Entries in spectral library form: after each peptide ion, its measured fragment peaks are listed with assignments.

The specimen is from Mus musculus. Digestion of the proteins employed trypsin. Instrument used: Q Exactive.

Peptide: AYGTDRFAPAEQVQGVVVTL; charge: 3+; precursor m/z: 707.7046
426.199   7 [internal PAEQ]
590.276   8 [b11++]
648.310   7
654.307   29 [b12++]
662.326   67
674.382   8
679.326   7
703.840   20 [b13++]
710.341   7
767.869   13 [b14++]
777.354   20
781.408   10
787.372   18 [b15-H2O++]
796.380   85 [b15++]
809.414   10
811.374   15 [b7]
832.421   9
836.906   11 [b16-H2O++]
845.915   25 [b16++]
854.417   17 [a8]
864.396   7 [b8-H2O]
876.422   17
879.408   8
882.411   100 [b8]
893.393   10
895.444   8 [b17++]
908.481   12
911.461   8
936.451   8
940.432   7
945.445   11
950.449   7
957.913   8
966.444   9
978.471   10
981.476   8
1013.479   20
1015.464   7
1022.502   8 [a10]
1044.497   9
1050.500   36 [b10]
1057.971   9
1061.502   12
1073.505   17
1079.516   13
1082.593   19
1122.496   12
1126.561   9
1151.553   9 [a11]
1166.569   7
1172.567   7
1179.544   75 [b11]
1222.560   7
1236.588   10
1279.607   10 [a12]
1300.637   11
1307.603   75 [b12]
1335.638   8
1378.676   26 [a13]
1388.655   8 [b13-H2O]
1406.670   84 [b13]
1534.734   21 [b14]
1591.755   20 [b15]
1690.833   14 [b16]
Est. probability: 99%

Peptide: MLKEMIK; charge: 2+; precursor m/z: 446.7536
70.066   4
72.081   7
73.047   3
84.082   14 [immonium K-NH3]
86.096   21 [immonium L/I]
91.058   5
104.053   19 [immonium M]
110.071   6
120.082   4
129.102   38 [y1-H2O]
130.086   10 [y1-NH3]
136.076   5
147.113   20 [y1]
149.045   7
167.055   6
172.115   17
175.119   6
197.151   7
201.123   4
215.139   4
217.137   63 [a2]
223.064   5
240.134   6 [internal KE-H2O]
242.185   8 [y2-H2O]
245.132   7 [b2]
254.150   3
258.145   5 [internal KE]
260.197   12 [y2]
261.091   8 [internal EM]
279.159   5
316.178   6 [y5-NH3++]
324.691   5 [y5++]
325.985   3
341.017   8
342.017   20
343.013   8
346.683   11
359.028   38
360.028   100
361.022   23
371.173   4 [internal KEM-H2O]
371.228   12 [internal LKE]
373.227   5 [b3]
374.173   9 [internal EMI]
375.234   4
381.234   17 [y6++]
383.193   9
389.187   15 [internal KEM]
391.237   28 [y3]
417.178   7
421.207   4
426.269   6
430.084   3
474.276   19 [a4]
484.257   12 [b4-H2O]
502.269   77 [b4]
520.280   53 [y4]
530.261   11
557.312   4
595.305   9
615.350   9
633.301   5
648.374   53 [y5]
761.459   12 [y6]
Est. probability: 99%

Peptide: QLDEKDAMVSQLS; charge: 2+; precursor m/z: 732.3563
129.102   7
197.129   10
201.124   6 [y2-H2O]
214.155   12 [a2]
216.098   18 [internal SQ]
219.134   7 [y2]
242.150   7 [b2]
244.165   6
245.077   6 [internal DE]
260.088   8
270.145   7
284.161   7
287.171   13
312.157   5
315.167   7 [internal KDA]
329.183   13 [a3]
339.165   6 [b3-H2O]
373.172   18 [internal DEK]
446.205   10 [internal KDAM]
468.205   5 [b4-H2O]
468.745   5
492.745   14
502.214   11
545.274   12 [y10-H2O++]
549.766   8
558.770   11
579.278   6
591.303   6
597.292   17 [b5-NH3]
614.289   25 [b11-H2O++]
711.330   8 [b6-H2O]
712.317   35 [b6-NH3]
755.349   8
764.363   9
782.364   20 [b7-H2O]
783.349   54 [b7-NH3]
789.341   7
800.376   35 [b7]
837.400   8
838.385   23
851.383   9
852.384   22
882.421   8
887.416   8
893.399   9
896.374   11
913.403   42 [b8-H2O]
914.394   100 [b8-NH3]
924.472   28
931.421   55 [b8]
980.454   11
982.408   15
986.440   9
998.449   9
1004.423   18
1012.466   59 [b9-H2O]
1013.453   23 [b9-NH3]
1030.475   34 [b9]
1069.446   13
1082.485   13
1099.494   43 [b10-H2O]
1117.508   27 [b10]
1140.340   12
1227.553   24 [b11-H2O]
Est. probability: 99%

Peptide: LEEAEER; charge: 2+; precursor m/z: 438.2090
70.065   6
72.081   9
74.060   2
84.045   4 [immonium E-H2O]
84.082   17
86.096   46 [immonium L/I]
101.071   4
102.055   7 [immonium E]
109.064   3
110.071   10
110.076   3
112.087   3 [immonium R-NH3]
113.071   3
115.087   2
120.081   2
129.102   30
130.086   7
136.075   4
143.118   3
147.113   10
156.077   3
157.134   4
158.092   2 [y1-NH3]
159.079   3
175.119   28 [y1]
185.128   2
187.144   36
197.129   4
201.100   6
215.139   60 [a2]
231.059   2
235.118   2
239.150   14
240.098   3
241.082   8 [internal EE-H2O]
243.133   26 [b2]
253.129   8
256.177   3
258.145   5
259.092   9 [internal EE]
266.125   5
267.882   10
274.179   8
274.189   32
276.155   4
287.134   7 [y2-NH3]
293.594   4
299.127   6
302.600   51
304.161   48 [y2]
312.118   5
321.155   3
324.594   4
325.059   6
340.106   6
347.191   5
405.209   7
414.208   22
433.201   13 [y3]
504.242   54 [y4]
527.290   9
533.267   15
615.268   11 [y5-H2O]
633.283   100 [y5]
Est. probability: 98%

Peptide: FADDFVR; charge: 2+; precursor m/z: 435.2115
70.065   6
72.081   5 [immonium V]
74.060   1
84.081   4
86.097   8
98.985   4
102.054   1
104.054   1
110.071   7
115.087   1
120.081   100 [immonium F]
129.103   8
130.071   3
136.076   4
143.118   1
145.097   2
147.113   2
158.092   4 [y1-NH3]
159.088   3
173.129   1
175.119   20 [y1]
187.071   1 [internal AD]
187.145   2
191.118   37 [a2]
199.181   2
200.104   2
201.124   2
215.133   2
219.113   10 [b2]
219.150   2 [internal FV-CO]
231.062   1 [internal DD]
232.141   3
235.109   3 [internal DF-CO]
247.146   2 [internal FV]
253.165   1
257.161   8 [y2-NH3]
263.104   2 [internal DF]
269.150   2
270.192   1
272.170   1
274.188   4 [y2]
278.652   2
294.181   1
302.098   7 [internal ADD]
303.177   7
319.112   3
322.160   2
362.171   2 [internal DFV]
378.129   12 [internal DDF]
386.217   2
404.230   4 [y3-NH3]
409.220   2
418.220   2
421.173   6 [a4]
421.256   62 [y3]
449.167   4 [b4]
477.197   2 [internal DDFV]
484.286   4
499.753   4
510.271   3
536.283   56 [y4]
609.195   3
651.310   47 [y5]
722.344   17 [y6]
Est. probability: 99%